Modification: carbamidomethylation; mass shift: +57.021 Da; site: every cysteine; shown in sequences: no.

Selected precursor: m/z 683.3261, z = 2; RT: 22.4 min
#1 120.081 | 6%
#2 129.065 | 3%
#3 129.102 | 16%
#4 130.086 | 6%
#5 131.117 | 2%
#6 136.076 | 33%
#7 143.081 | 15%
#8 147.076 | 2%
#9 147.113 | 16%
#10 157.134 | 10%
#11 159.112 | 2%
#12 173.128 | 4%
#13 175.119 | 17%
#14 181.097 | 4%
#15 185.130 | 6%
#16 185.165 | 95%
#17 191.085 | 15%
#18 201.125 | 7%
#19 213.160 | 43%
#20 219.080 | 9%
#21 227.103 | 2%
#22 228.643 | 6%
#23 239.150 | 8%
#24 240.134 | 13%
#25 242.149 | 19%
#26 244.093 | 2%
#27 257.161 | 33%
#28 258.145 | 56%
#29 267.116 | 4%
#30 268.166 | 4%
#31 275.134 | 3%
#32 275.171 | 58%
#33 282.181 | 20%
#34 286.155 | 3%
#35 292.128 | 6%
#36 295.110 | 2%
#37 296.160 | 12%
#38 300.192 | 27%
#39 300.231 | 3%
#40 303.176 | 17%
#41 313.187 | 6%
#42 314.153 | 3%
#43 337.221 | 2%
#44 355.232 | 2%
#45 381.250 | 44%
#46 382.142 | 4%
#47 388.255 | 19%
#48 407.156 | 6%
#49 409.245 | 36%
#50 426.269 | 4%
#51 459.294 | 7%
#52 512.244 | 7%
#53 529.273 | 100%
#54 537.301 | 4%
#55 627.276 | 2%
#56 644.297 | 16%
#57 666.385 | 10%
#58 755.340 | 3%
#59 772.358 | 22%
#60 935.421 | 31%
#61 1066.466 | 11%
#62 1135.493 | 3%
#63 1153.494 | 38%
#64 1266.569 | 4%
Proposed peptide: VLSMYQDPEQR, 0.99
Calculated monoisotopic mass: 1364.6395 Da
Mass error: -1.3 ppm
Intensity explained: 55%
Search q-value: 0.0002
Observed mass: 1364.638 Da
Peak annotations:
| m/z | ion |
|---|---|
| 136.076 | imm Y |
| 173.128 | int. LS-CO |
| 175.119 | y_1 |
| 185.165 | a_2 |
| 191.085 | int. SM-CO |
| 201.125 | int. LS |
| 213.160 | b_2 |
| 219.080 | int. SM |
| 227.103 | int. PE |
| 244.093 | int. QD |
| 267.116 | int. MY-CO |
| 282.181 | b_3-H2O |
| 292.128 | int. YQ |
| 295.110 | int. MY |
| 300.192 | b_3 |
| 303.176 | y_2 |
| 382.142 | int. SMY |
| 407.156 | int. YQD |
| 512.244 | y_4-NH3 |
| 529.273 | y_4 |
| 627.276 | y_5-NH3 |
| 644.297 | y_5 |
| 772.358 | y_6 |
| 935.421 | y_7 |
| 1066.466 | y_8 |
| 1135.493 | y_9-H2O |
| 1153.494 | y_9 |
| 1266.569 | y_10 |

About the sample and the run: Peptides were produced with trypsin as the protease. The instrument was Q Exactive HF, and the fragmentation method was HCD.